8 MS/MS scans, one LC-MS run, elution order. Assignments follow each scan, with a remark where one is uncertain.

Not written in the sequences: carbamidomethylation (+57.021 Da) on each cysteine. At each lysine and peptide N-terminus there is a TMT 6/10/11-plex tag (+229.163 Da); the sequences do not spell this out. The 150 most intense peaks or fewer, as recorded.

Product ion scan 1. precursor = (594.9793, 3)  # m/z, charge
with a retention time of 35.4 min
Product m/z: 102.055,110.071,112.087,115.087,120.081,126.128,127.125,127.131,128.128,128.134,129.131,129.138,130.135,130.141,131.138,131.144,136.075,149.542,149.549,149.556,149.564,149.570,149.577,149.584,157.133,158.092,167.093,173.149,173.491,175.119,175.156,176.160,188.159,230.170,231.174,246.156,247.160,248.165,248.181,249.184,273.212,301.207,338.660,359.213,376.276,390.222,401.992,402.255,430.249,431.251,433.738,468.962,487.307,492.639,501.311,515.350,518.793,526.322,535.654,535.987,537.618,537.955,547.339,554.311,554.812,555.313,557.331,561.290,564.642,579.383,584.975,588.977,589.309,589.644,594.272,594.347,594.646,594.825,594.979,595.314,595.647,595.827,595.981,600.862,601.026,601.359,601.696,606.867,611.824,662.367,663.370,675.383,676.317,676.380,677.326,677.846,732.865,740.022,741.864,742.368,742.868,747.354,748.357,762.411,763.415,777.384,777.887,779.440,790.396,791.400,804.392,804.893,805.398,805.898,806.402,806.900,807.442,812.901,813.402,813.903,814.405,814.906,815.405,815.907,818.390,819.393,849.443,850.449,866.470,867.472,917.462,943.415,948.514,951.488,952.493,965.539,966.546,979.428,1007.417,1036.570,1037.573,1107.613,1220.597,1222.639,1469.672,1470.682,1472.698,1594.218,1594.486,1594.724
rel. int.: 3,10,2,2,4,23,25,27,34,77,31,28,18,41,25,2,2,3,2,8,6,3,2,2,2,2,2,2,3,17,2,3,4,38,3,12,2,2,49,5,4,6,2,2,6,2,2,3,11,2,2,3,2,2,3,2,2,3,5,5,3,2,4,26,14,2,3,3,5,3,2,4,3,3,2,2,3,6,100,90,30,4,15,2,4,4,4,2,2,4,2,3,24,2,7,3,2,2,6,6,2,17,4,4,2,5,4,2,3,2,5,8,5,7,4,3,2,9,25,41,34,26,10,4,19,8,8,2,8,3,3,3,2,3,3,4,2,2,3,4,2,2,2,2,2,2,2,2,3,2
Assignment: AEMDAAVSSCKR (99%)
Ions assigned: y1 (175.119), y4 (779.440), y4(2+) (390.222), y5 (866.470), y5(2+) (433.738), y6 (965.539), y7 (1036.570), y7(2+) (518.793), y8 (1107.613), y8(2+) (554.311), y9 (1222.639), y9(2+) (611.824), y11(2+) (741.864), b1 (301.207), b2 (430.249), b3 (561.290), b4 (676.317), b5 (747.354), b6 (818.390), b7 (917.462), y1-NH3 (158.092), y2-NH3 (515.350), y3-NH3 (675.383), y4-NH3 (762.411), y5-NH3 (849.443), y6-NH3 (948.514), y11-H2O(2+) (732.865), a1 (273.212), a2 (402.255), a6 (790.396), prec-H2O(3+) (588.977), prec(3+) (594.979), immonium E (102.055), immonium R-NH3 (112.087), whole tag (230.170), reporter ion (126.128), reporter ion (127.125), reporter ion (127.131), reporter ion (128.128), reporter ion (128.134), reporter ion (129.131), reporter ion (129.138), reporter ion (130.135), reporter ion (130.141), reporter ion (131.138), reporter ion (131.144), whole tag+i (231.174), b2+i (431.251), y8(2+)+i (554.812), y8(2+)+2i (555.313), prec-H2O(3+)+i (589.309), prec-H2O(3+)+2i (589.644), prec(3+)+i (595.314), prec(3+)+2i (595.647), prec(3+)+3i (595.981), y11(2+)+i (742.368), y11(2+)+2i (742.868), b5+i (748.357), y4-NH3+i (763.415), a6+i (791.400), b6+i (819.393), y5-NH3+i (850.449), y5+i (867.472), y6+i (966.546), y7+i (1037.573)

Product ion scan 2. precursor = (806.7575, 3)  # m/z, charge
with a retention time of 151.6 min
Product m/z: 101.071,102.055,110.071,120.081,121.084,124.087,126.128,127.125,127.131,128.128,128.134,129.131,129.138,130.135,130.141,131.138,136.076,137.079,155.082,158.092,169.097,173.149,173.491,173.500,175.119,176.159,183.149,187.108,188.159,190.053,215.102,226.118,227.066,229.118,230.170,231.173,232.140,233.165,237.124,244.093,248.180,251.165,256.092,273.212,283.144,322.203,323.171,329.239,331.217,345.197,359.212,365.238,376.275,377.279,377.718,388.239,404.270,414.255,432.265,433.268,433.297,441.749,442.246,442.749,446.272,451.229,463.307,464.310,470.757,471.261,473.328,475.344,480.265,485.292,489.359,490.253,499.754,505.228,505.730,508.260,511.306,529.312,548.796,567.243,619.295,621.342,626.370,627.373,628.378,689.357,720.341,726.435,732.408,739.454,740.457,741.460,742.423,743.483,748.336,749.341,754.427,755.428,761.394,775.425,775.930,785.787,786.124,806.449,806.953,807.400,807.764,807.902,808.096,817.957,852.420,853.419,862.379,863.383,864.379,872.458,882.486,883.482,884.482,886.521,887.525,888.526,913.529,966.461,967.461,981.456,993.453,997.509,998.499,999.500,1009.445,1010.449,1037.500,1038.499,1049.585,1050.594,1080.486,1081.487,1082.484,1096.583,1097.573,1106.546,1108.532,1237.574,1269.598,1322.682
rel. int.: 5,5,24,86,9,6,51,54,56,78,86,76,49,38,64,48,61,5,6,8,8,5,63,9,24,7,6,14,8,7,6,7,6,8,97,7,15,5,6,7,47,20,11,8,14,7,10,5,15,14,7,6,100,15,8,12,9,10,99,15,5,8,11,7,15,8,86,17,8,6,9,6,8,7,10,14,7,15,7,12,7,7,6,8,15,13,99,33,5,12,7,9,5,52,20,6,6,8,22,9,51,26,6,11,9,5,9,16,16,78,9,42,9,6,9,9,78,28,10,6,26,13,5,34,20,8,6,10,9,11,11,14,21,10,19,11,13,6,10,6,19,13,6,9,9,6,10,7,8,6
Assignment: TTPPQQDVDGTYFLYSK (99%)
Ions assigned: y1 (376.275), y2 (463.307), y4 (739.454), y5 (886.521), y6 (1049.585), y9 (1322.682), b1 (331.217), b2 (432.265), b3 (529.312), b4 (626.370), b5 (754.427), b6 (882.486), b7 (997.509), b8 (1096.583), b2-H2O (414.255), b3-H2O (511.306), a2 (404.270), a5 (726.435), int. DV-CO (187.108), int. DV (215.102), int. PQ (226.118), int. QD (244.093), int. PPQ (323.171), int. PPQQ (451.229), immonium Q (101.071), immonium F (120.081), immonium Y (136.076), whole tag (230.170), reporter ion (126.128), reporter ion (127.125), reporter ion (127.131), reporter ion (128.128), reporter ion (128.134), reporter ion (129.131), reporter ion (129.138), reporter ion (130.135), reporter ion (130.141), reporter ion (131.138), immonium F+i (121.084), immonium Y+i (137.079), whole tag+i (231.173), y1+i (377.279), b2+i (433.268), y2+i (464.310), b4+i (627.373), b4+2i (628.378), y4+i (740.457), y4+2i (741.460), b5+i (755.428), b6+i (883.482), b6+2i (884.482), y5+i (887.525), y5+2i (888.526), y6+i (1050.594)

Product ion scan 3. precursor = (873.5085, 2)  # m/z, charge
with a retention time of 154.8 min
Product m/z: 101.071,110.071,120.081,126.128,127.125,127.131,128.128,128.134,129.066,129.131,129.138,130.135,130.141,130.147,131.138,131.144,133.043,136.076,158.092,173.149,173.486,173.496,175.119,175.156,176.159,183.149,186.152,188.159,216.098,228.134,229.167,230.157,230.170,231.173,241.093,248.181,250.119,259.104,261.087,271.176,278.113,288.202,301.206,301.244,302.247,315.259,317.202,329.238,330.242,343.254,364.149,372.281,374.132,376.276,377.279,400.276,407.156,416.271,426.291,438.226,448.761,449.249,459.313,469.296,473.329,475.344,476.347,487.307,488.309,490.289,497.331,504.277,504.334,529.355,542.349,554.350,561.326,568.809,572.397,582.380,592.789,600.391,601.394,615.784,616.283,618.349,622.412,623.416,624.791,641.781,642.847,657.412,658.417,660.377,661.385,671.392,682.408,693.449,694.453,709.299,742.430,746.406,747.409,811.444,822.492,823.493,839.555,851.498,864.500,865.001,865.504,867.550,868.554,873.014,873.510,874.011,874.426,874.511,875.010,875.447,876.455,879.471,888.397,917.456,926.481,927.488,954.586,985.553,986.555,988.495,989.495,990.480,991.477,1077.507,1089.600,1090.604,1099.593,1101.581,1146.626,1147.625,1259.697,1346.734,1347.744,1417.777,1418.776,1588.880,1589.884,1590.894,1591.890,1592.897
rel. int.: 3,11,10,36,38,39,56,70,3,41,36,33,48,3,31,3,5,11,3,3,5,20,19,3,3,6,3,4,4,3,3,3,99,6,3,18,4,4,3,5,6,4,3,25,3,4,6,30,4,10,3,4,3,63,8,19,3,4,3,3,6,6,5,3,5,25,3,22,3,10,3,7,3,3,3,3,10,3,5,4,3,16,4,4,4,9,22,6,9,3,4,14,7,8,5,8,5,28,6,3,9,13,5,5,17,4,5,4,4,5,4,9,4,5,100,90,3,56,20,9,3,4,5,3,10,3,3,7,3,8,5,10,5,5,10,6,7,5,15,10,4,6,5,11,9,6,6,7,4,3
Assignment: VASLGPISQQTFLR (99%)
Ions assigned: y1 (175.119), y2 (288.202), y7 (879.471), y9 (1089.600), y10 (1146.626), y12 (1346.734), y13 (1417.777), b1 (329.238), b2 (400.276), b3 (487.307), b4 (600.391), b5 (657.412), b7 (867.550), b8 (954.586), y1-NH3 (158.092), y2-NH3 (271.176), b3-H2O (469.296), b4-H2O (582.380), a1 (301.244), a2 (372.281), a3 (459.313), a4 (572.397), a7 (839.555), prec-H2O(2+) (864.500), prec-NH3(2+) (865.001), prec(2+) (873.510), immonium Q (101.071), immonium F (120.081), whole tag (230.170), reporter ion (126.128), reporter ion (127.125), reporter ion (127.131), reporter ion (128.128), reporter ion (128.134), reporter ion (129.131), reporter ion (129.138), reporter ion (130.135), reporter ion (130.141), reporter ion (130.147), reporter ion (131.138), reporter ion (131.144), whole tag+i (231.173), a1+i (302.247), b1+i (330.242), b3+i (488.309), b4+i (601.394), b5+i (658.417), prec-NH3(2+)+i (865.504), b7+i (868.554), prec(2+)+i (874.011), prec(2+)+2i (874.511), prec(2+)+3i (875.010), y9+i (1090.604), y10+i (1147.625), y12+i (1347.744), y13+i (1418.776)
Probably mixed in: LM[+15.9949]AGQEDSNGCINYEAFVK, 3+, precursor 874.10. Ions: y1 (376.276), y2 (475.344), b2 (490.289), b3 (561.326), b4 (618.349), y3 (622.412), y4 (693.449), b5 (746.406), y5 (822.492), b6 (875.447), y6 (985.553), b7 (990.480), b8 (1077.507), y7 (1099.593)

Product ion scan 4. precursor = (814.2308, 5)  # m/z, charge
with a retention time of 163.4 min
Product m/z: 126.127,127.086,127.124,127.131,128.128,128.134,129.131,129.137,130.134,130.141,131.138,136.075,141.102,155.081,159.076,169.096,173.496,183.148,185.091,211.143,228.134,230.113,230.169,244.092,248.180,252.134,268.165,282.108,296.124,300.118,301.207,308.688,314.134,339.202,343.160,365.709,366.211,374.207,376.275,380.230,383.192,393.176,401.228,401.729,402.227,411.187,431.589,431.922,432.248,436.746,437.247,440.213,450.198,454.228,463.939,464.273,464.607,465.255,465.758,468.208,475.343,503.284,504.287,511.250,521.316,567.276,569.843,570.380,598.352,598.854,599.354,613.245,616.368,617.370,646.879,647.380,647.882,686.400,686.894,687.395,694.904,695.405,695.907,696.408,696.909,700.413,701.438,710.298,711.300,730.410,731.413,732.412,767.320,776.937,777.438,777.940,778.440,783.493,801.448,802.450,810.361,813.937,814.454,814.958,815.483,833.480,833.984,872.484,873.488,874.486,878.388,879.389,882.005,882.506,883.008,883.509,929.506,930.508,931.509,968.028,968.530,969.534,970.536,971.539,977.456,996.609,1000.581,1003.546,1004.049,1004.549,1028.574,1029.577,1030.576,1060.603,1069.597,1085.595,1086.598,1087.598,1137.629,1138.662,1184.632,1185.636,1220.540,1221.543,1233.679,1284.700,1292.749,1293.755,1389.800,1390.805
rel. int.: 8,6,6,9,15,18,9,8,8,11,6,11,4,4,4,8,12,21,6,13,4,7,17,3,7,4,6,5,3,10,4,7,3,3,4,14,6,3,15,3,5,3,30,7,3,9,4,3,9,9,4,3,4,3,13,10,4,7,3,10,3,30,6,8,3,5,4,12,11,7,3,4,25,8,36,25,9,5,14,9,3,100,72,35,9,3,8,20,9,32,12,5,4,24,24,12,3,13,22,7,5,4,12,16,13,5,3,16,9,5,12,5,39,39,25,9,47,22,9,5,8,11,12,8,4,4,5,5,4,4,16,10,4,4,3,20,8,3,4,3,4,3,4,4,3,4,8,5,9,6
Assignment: AMAINAAGVGPPSEPSDPAVAGDPIYPPGPPSRPEVK (99%)
Ions assigned: y1 (376.275), y2 (475.343), y4 (701.438), y7(2+) (521.316), y8(2+) (569.843), y8(3+) (380.230), y9(2+) (598.352), y10 (1292.749), y10(2+) (646.879), y10(3+) (431.589), y11 (1389.800), y11(2+) (695.405), y11(3+) (463.939), y12(2+) (776.937), y13(2+) (833.480), y14(2+) (882.005), y16(2+) (968.028), y17(2+) (1003.546), b1 (301.207), b2 (432.248), b3 (503.284), b4 (616.368), b5 (730.410), b6 (801.448), b7 (872.484), b8 (929.506), b9 (1028.574), b10 (1085.595), y11-H2O(2+) (686.400), y11-NH3(2+) (686.894), a9 (1000.581), int. GP-CO (127.086), int. PA-CO (141.102), int. GP (155.081), int. PA (169.096), int. PI-CO (183.148), int. PS (185.091), int. PI (211.143), int. IN (228.134), int. AGD (244.092), int. GPP (252.134), int. PAV (268.165), int. PSD-H2O (282.108), int. PSE-H2O (296.124), int. PSD (300.118), int. PSE (314.134), int. PAVA (339.202), int. VAGD (343.160), int. PIY (374.207), int. DPAV (383.192), int. PPSE (411.187), int. PSDPA (468.208), int. PAVAGD (511.250), int. PSDPAV (567.276), int. PSEPSD (613.245), immonium Y (136.075), whole tag (230.169), reporter ion (126.127), reporter ion (127.124), reporter ion (127.131), reporter ion (128.128), reporter ion (128.134), reporter ion (129.131), reporter ion (129.137), reporter ion (130.134), reporter ion (130.141), reporter ion (131.138), y10(3+)+i (431.922), y11(3+)+i (464.273), y11(3+)+2i (464.607), b3+i (504.287), y9(2+)+i (598.854), y9(2+)+2i (599.354), b4+i (617.370), y10(2+)+i (647.380), y10(2+)+2i (647.882), y11-NH3(2+)+i (687.395), y11(2+)+i (695.907), y11(2+)+2i (696.408), y11(2+)+3i (696.909), b5+i (731.413), b5+2i (732.412), y12(2+)+i (777.438), y12(2+)+2i (777.940), y12(2+)+3i (778.440), b6+i (802.450), y13(2+)+i (833.984), b7+i (873.488), b7+2i (874.486), y14(2+)+i (882.506), y14(2+)+2i (883.008), y14(2+)+3i (883.509), b8+i (930.508), b8+2i (931.509), y16(2+)+i (968.530), y17(2+)+i (1004.049), y17(2+)+2i (1004.549), b9+i (1029.577), b9+2i (1030.576), b10+i (1086.598), b10+2i (1087.598), y10+i (1293.755), y11+i (1390.805)

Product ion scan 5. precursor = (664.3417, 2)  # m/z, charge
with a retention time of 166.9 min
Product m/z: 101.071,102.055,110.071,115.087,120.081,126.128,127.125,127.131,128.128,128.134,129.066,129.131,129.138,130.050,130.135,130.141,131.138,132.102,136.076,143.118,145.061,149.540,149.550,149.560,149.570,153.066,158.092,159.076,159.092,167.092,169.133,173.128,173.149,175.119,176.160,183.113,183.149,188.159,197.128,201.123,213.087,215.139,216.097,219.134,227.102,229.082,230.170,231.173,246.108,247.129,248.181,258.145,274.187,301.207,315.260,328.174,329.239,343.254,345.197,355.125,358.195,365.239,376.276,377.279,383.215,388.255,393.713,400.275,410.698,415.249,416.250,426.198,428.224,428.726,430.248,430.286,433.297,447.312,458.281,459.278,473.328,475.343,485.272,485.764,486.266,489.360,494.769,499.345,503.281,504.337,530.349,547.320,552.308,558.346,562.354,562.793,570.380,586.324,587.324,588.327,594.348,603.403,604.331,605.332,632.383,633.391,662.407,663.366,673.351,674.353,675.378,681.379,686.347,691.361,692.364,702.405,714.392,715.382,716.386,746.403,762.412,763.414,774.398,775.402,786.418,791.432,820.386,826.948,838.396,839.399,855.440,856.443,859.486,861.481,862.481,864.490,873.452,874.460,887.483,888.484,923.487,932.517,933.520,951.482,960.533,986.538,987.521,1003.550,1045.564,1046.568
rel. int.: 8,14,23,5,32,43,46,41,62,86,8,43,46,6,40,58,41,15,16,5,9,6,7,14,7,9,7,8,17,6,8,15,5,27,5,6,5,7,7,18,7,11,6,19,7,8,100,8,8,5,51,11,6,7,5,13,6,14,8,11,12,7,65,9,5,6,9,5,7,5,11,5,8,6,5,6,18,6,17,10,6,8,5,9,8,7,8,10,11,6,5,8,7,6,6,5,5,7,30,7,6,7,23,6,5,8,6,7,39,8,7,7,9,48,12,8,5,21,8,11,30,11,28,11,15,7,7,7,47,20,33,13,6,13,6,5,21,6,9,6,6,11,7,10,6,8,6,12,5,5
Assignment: WSTSM[+15.9949]LTGSL (99%)
Ions assigned: y1 (132.102), y2 (219.134), b1 (416.250), b2 (503.281), b3 (604.331), b4 (691.361), b5 (838.396), b6 (951.482), y2-H2O (201.123), y3-H2O (258.145), b2-H2O (485.272), b3-H2O (586.324), b4-H2O (673.351), b5-CH4SO (774.398), b5-H2O (820.386), b6-CH4SO (887.483), a1 (388.255), a4 (663.366), a6 (923.487), int. TGS (246.108), immonium W (159.092), whole tag (230.170), reporter ion (126.128), reporter ion (127.125), reporter ion (127.131), reporter ion (128.128), reporter ion (128.134), reporter ion (129.131), reporter ion (129.138), reporter ion (130.135), reporter ion (130.141), reporter ion (131.138), whole tag+i (231.173), b3+i (605.332), b4-H2O+i (674.353), b4+i (692.364), b5-CH4SO+i (775.402), b5+i (839.399), b6-CH4SO+i (888.484)

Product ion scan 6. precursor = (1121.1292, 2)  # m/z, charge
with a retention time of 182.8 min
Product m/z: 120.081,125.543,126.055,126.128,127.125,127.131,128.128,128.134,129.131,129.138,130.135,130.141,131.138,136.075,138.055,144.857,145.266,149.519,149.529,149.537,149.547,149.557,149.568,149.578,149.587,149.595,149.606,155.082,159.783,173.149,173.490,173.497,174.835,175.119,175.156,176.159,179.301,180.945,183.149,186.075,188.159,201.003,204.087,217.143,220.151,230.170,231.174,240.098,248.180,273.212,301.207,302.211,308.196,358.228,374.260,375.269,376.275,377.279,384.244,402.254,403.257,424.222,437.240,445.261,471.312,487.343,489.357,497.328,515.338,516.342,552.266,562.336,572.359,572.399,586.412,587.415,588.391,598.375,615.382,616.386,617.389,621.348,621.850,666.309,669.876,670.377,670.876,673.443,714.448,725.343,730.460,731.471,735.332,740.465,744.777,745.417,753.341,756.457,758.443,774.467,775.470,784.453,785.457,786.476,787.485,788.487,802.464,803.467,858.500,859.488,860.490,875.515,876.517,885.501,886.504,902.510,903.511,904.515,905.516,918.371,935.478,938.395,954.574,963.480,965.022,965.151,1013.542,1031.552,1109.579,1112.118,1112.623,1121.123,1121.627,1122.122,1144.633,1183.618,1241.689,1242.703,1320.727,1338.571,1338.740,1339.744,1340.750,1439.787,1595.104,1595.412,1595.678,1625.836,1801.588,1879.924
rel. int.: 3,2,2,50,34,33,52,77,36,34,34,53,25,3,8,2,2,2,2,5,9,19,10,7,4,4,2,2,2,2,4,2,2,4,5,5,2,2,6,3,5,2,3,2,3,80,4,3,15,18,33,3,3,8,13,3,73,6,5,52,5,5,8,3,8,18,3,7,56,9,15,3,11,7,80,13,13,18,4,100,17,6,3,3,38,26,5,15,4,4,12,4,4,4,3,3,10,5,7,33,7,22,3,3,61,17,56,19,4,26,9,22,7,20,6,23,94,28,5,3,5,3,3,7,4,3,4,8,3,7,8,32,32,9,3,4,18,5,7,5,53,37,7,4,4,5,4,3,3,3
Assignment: ATLTWTPPLEDGGSPIK (99%)
Ions assigned: y1 (376.275), y2 (489.357), y3 (586.412), y4 (673.443), y5 (730.460), y6 (787.485), y7 (902.510), y8 (1031.552), y9 (1144.633), y10 (1241.689), y10(2+) (621.348), y11 (1338.740), y11(2+) (669.876), y12 (1439.787), b1 (301.207), b2 (402.254), b3 (515.338), b4 (616.386), b5 (802.464), b6 (903.511), y8-H2O (1013.542), y11-H2O (1320.727), b2-H2O (384.244), b3-H2O (497.328), b4-H2O (598.375), b5-H2O (784.453), b6-H2O (885.501), a1 (273.212), a2 (374.260), a3 (487.343), a4 (588.391), a5 (774.467), a6 (875.515), prec-H2O(2+) (1112.118), prec(2+) (1121.123), int. PPL (308.196), int. PPLE (437.240), int. PPLED (552.266), whole tag (230.170), reporter ion (126.128), reporter ion (127.125), reporter ion (127.131), reporter ion (128.128), reporter ion (128.134), reporter ion (129.131), reporter ion (129.138), reporter ion (130.135), reporter ion (130.141), reporter ion (131.138), whole tag+i (231.174), b1+i (302.211), y1+i (377.279), b2+i (403.257), b3+i (516.342), y3+i (587.415), b4+i (617.389), y10(2+)+i (621.850), y11(2+)+i (670.377), y11(2+)+2i (670.876), a5+i (775.470), b5-H2O+i (785.457), y6+i (788.487), b5+i (803.467), a6+i (876.517), b6-H2O+i (886.504), b6+i (904.515), b6+2i (905.516), prec-H2O(2+)+i (1112.623), prec(2+)+i (1121.627), prec(2+)+2i (1122.122), y10+i (1242.703), y11+i (1339.744), y11+2i (1340.750)

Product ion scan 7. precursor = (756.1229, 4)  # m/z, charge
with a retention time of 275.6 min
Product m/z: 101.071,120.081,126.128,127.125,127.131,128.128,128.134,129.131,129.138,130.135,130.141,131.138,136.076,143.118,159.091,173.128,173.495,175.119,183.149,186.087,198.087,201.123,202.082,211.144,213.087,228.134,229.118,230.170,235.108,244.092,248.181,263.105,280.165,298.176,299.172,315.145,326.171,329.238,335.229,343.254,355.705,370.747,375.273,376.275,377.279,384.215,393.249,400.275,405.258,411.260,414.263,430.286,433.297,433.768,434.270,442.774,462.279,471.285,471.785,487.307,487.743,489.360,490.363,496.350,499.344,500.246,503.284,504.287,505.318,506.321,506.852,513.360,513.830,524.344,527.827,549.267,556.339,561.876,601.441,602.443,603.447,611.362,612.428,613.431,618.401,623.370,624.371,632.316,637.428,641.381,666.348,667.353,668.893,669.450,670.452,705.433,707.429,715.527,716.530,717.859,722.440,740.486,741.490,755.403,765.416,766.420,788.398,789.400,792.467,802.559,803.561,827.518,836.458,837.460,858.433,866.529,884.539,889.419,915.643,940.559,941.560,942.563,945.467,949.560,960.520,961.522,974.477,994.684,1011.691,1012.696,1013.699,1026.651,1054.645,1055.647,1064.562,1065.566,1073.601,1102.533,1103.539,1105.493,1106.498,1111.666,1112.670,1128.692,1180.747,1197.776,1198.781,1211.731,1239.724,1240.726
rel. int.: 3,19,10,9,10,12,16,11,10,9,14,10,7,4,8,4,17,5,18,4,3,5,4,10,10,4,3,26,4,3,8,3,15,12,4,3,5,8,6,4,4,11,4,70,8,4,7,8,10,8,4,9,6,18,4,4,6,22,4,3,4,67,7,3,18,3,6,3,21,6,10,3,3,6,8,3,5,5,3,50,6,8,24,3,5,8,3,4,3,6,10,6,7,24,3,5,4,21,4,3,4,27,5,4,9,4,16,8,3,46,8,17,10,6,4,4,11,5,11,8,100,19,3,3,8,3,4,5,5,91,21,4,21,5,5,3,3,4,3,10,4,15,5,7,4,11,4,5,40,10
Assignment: VTPNCGSTSFVVPDLISEQEYFFR (90%)
Ions assigned: y1 (175.119), y4 (632.316), y6 (889.419), y8 (1105.493), b1 (329.238), b2 (430.286), b4 (641.381), b6 (858.433), b7 (945.467), y19-NH3(2+) (1102.533), b4-H2O (623.370), a3 (499.344), immonium Q (101.071), immonium F (120.081), immonium Y (136.076), whole tag (230.170), reporter ion (126.128), reporter ion (127.125), reporter ion (127.131), reporter ion (128.128), reporter ion (128.134), reporter ion (129.131), reporter ion (129.138), reporter ion (130.135), reporter ion (130.141), reporter ion (131.138), b4-H2O+i (624.371), y8+i (1106.498)

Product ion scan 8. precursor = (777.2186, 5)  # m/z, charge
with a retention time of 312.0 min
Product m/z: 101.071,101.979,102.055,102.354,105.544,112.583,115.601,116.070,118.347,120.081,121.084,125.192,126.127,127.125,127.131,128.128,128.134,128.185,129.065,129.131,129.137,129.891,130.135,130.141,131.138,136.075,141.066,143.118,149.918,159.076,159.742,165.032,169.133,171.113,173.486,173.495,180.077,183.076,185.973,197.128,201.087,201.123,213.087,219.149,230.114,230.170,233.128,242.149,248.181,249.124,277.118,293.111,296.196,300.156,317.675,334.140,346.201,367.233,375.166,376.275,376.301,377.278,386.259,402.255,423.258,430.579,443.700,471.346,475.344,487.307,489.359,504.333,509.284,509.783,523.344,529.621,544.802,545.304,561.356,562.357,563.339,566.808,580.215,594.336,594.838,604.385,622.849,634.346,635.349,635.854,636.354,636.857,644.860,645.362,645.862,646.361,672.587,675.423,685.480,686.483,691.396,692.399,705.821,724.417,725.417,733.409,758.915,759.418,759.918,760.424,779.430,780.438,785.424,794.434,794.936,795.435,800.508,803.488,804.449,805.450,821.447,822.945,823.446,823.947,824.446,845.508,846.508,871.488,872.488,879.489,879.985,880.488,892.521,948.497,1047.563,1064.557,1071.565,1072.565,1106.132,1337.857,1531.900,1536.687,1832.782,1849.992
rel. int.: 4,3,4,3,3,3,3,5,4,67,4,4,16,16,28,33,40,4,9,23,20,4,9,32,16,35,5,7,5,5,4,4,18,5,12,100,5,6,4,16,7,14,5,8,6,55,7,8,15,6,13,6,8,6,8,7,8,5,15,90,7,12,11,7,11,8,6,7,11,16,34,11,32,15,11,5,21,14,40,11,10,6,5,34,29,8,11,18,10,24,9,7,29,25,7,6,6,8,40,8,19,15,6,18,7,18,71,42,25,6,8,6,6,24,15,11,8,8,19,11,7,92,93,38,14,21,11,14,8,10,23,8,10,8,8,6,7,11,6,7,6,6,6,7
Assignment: YGIQEQVTISGAAGAAASVSASAAFAAGAVATGAAEVK (60%)
Ions assigned: y1 (376.275), y2 (475.344), y3 (604.385), y4 (675.423), y6 (803.488), b3 (563.339), b4 (691.396), b6 (948.497), b7 (1047.563), immonium Q (101.071), immonium E (102.055), immonium F (120.081), immonium Y (136.075), whole tag (230.170), reporter ion (126.127), reporter ion (127.125), reporter ion (127.131), reporter ion (128.128), reporter ion (128.134), reporter ion (129.131), reporter ion (129.137), reporter ion (130.135), reporter ion (130.141), reporter ion (131.138), immonium F+i (121.084), y1+i (377.278), b4+i (692.399)
Probably mixed in: TVGM[+15.9949]VAGDEESYEVFADLFDPVIK, 4+, precursor 777.15. Ions: b3 (487.307), y2 (489.359), b4 (634.346), y4 (685.480), b5 (733.409), y5 (800.508), b6 (804.449)

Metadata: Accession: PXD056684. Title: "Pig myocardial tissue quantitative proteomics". Biological source: Sus scrofa domesticus. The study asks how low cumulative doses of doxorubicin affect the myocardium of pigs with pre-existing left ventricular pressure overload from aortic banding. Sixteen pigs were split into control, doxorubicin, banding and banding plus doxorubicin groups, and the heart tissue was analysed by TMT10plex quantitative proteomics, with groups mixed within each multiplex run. Sample conditions: strain: Large White; material: myocardial tissue. Protease used: trypsin. Data were collected with HCD fragmentation on Orbitrap Fusion.